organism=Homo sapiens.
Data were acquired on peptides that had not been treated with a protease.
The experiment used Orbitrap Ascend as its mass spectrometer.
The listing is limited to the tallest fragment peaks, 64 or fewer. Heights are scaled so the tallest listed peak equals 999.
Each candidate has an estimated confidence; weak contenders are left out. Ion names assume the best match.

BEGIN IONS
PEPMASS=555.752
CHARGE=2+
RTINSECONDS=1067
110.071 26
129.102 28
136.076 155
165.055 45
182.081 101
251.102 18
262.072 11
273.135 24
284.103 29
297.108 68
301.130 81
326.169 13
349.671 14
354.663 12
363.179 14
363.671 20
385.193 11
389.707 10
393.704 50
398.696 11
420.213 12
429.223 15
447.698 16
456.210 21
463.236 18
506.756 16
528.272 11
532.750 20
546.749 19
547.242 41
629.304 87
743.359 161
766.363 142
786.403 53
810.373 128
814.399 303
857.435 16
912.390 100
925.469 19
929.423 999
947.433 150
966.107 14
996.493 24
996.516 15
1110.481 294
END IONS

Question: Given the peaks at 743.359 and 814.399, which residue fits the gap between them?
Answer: The observed gap, 71.040, agrees with the residue mass of alanine (A), 71.037.

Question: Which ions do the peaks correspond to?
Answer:
* 182.081 = y1
* 297.108 = y2
* 810.373 = y7
* 947.433 = y8
* 301.130 = b2
* 528.272 = b4
* 743.359 = b6
* 814.399 = b7
* 929.423 = b8
* 363.179 = b6-H2O^2
* 363.671 = b6-NH3^2
* 398.696 = b7-H2O^2
* 912.390 = b8-NH3
* 456.210 = b8-H2O^2
* 273.135 = a2
* 786.403 = a7
* 546.749 = precursor-H2O^2
* 547.242 = precursor-NH3^2
* 110.071 = imm(H)
* 136.076 = imm(Y)

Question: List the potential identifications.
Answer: YHRATNADY
How sure: confident, 99%
Competing matches: nothing close

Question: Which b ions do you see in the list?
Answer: b2, b4, b6, b7 and b8.

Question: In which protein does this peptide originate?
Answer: Endonuclease G, mitochondrial (ENDOG, Q14249), residues 124 to 132.

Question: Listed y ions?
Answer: y1, y2, y7 and y8.